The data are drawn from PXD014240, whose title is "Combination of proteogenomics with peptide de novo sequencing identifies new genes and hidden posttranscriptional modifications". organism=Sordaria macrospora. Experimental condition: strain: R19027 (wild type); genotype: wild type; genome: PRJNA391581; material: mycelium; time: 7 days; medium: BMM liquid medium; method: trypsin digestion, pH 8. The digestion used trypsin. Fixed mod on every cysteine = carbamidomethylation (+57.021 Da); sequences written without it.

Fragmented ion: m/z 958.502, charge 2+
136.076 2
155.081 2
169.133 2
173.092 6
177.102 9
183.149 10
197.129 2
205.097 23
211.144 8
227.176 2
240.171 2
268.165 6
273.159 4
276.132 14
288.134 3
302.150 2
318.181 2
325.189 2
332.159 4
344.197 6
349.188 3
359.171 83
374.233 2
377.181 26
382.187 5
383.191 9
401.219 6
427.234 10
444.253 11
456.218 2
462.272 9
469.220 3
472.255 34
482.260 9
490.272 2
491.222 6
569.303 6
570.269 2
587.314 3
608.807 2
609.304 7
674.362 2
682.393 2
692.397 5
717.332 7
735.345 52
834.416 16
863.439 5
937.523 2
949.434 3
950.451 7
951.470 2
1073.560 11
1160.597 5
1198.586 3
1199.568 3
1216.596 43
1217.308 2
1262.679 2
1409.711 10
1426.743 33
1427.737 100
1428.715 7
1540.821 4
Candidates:
1) GFATIPLPGIDVPFHSTF | 0.99
Modifications: none
Chemical formula: C93H134N20O24
Calculated monoisotopic mass: 1914.9880 Da
Cleavages seen: 10 of 17
Species: Sordaria macrospora
Cleavage: one end was not made by the enzyme
Annotated peaks: 155.081 [internal-PG], 169.133 [internal-VP-CO], 173.092 [internal-AT], 177.102 [a2], 183.149 [internal-IP-CO], 197.129 [internal-VP], 205.097 [b2], 211.144 [internal-IP], 268.165 [internal-LPG], 276.132 [b3], 344.197 [internal-VPF], 349.188 [a4], 359.171 [b4-H2O], 377.181 [b4], 382.187 [internal-PFH], 383.191 [internal-PGID], 462.272 [a5], 469.220 [internal-PFHS], 472.255 [b5-H2O], 482.260 [internal-PGIDV], 490.272 [b5], 491.222 [y4], 569.303 [b6-H2O], 570.269 [internal-PFHST], 587.314 [b6], 608.807 [y11 2+], 682.393 [b7-H2O], 717.332 [y6-H2O], 735.345 [y6], 834.416 [y7], 949.434 [y8], 1198.586 [y11-H2O], 1216.596 [y11], 1426.743 [y13]